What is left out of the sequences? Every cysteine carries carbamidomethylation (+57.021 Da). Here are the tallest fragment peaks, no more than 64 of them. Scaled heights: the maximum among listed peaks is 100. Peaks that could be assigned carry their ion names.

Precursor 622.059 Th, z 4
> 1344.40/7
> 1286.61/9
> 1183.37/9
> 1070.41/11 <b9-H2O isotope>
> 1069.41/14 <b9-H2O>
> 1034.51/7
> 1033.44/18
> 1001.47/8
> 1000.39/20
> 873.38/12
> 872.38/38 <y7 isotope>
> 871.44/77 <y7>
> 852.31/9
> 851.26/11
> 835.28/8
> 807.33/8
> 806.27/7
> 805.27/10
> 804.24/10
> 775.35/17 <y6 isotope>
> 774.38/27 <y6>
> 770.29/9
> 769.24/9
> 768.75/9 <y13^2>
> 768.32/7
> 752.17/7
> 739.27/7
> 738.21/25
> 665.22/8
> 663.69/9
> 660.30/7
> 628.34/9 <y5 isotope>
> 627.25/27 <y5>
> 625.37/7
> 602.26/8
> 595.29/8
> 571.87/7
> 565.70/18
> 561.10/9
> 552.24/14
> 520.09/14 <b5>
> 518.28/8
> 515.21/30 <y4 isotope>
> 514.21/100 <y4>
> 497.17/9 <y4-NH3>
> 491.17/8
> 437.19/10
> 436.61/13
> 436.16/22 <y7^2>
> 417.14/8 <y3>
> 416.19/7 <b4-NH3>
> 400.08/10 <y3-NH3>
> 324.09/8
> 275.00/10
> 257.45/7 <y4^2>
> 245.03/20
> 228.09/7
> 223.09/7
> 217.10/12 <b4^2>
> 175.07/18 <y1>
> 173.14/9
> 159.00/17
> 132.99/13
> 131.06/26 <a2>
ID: SACNSMLWHIGEDIPFIPNKR 90%
Calculated monoisotopic mass: 2484.2042 Da
Intensity explained: 53%
Bond coverage: 9 of 20
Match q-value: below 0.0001
Organism: Trichodesmium erythraeum

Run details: Sample from Trichodesmium erythraeum IMS101. The sample: strain: IMS101. The protein sample was treated with trypsin for digestion. The data come from Orbitrap Fusion. Fragment tolerance: 0.5 m/z.